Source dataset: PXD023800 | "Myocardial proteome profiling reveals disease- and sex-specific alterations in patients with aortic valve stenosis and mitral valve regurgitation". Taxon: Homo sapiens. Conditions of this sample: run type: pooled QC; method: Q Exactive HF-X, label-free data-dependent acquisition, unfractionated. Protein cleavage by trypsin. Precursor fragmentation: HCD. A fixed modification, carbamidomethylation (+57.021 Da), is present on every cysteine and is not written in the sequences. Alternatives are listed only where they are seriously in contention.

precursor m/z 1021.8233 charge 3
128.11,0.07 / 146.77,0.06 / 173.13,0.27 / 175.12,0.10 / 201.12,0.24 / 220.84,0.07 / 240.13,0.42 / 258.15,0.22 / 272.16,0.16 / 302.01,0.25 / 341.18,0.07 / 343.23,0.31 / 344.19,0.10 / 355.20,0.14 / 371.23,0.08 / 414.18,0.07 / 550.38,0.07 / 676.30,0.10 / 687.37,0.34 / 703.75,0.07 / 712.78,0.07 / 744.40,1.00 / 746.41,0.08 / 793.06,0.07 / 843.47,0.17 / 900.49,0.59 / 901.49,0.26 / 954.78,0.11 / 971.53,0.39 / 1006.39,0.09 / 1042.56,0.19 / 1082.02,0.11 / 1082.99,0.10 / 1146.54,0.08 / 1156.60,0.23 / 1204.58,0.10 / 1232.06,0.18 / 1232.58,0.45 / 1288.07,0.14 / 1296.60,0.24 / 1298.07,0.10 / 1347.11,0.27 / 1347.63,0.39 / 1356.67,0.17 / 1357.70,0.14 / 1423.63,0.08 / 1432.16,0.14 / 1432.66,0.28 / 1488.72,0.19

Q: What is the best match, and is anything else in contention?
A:
* VTGLTEGNEYEFHVMAENAAGVGPASGISR (secure)

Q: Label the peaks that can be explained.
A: 173.13 a2 | 175.12 y1 | 201.12 b2 | 240.13 b3-H2O | 258.15 b3 | 272.16 internal TGL | 343.23 a4 | 344.19 y7(2+) | 371.23 b4 | 414.18 internal EFH | 687.37 y7 | 744.40 y8 | 843.47 y9 | 900.49 y10 | 971.53 y11 | 1042.56 y12 | 1082.02 y21(2+) | 1146.54 y22(2+) | 1156.60 y13 | 1232.06 y24(2+) | 1288.07 y25-NH3(2+) | 1296.60 y25(2+) | 1347.11 y26(2+) | 1356.67 y15 | 1423.63 y28-NH3(2+) | 1432.16 y28(2+) | 1432.66 y28(2+) M+1

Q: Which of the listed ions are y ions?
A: y1, y7, y8, y9, y10, y11, y12, y13, y15, y21, y22, y24, y25, y26 and y28.

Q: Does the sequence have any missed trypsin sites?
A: Count: 0.

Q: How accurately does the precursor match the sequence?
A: Error +2.5 ppm vs. calculated m/z 1021.8207.